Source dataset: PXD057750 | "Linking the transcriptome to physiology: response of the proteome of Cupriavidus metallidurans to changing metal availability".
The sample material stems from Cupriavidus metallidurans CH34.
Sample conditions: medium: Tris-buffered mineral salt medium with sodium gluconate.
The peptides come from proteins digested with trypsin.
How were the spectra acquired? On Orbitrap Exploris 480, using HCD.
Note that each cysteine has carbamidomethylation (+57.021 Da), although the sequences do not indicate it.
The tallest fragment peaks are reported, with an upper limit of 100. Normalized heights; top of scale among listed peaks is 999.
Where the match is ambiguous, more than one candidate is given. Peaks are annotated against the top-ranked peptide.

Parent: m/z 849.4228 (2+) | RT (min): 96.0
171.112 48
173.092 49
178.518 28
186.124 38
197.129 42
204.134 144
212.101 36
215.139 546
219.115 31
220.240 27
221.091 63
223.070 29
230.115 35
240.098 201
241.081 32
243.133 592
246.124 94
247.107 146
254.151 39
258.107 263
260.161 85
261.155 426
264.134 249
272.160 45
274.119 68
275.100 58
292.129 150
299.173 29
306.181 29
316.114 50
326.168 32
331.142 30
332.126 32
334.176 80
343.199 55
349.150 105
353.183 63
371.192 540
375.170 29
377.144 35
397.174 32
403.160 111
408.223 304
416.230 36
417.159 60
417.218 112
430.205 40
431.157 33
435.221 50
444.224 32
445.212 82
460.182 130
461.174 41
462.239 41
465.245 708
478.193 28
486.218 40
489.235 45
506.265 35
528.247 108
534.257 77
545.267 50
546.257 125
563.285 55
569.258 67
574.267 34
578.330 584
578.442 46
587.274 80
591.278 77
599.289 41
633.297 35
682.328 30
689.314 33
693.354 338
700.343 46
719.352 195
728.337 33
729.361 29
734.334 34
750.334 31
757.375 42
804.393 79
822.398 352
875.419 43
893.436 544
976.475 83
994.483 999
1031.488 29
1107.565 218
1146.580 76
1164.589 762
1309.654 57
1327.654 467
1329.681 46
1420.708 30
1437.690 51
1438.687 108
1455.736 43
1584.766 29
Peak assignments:
204.134: y2 +GK
261.155: y3 +G
408.223: y4 +F
465.245: y5 +G
578.330: y6 +L
693.354: y7 +D
822.398: y8 +E
893.436: y9 +A
994.483: y10 +T
1107.565: y11 +L
1164.589: y12 +G
1327.654: y13 +Y
1584.766: y15 +EQ
243.133: b2 +IE
371.192: b3 +Q
534.257: b4 +Y
591.278: b5 +G
1437.690: b13
186.124: y2-H2O
804.393: y8-H2O
875.419: y9-H2O
976.475: y10-H2O
489.235: y10-NH3 2+
1146.580: y12-H2O
1438.687: y14-NH3
719.352: y14-H2O 2+
353.183: b3-H2O
215.139: a2
343.199: a3
563.285: a5
171.112: int. GL
173.092: int. TA
221.091: int. YG
230.115: int. EQ-CO
240.098: int. EQ-H2O
254.151: int. GLT-H2O
258.107: int. EQ
264.134: int. QY-CO
272.160: int. GLT
292.129: int. QY
316.114: int. AED
334.176: int. YGL
349.150: int. QYG
417.159: int. TAED
435.221: int. YGLT
478.193: int. EQYG
Likeliest peptide: IEQYGLTAEDLGFGGK
P(correct): 0.99
Also possible: none
Monoisotopic mass: 1696.8308 Da
Organism: Cupriavidus metallidurans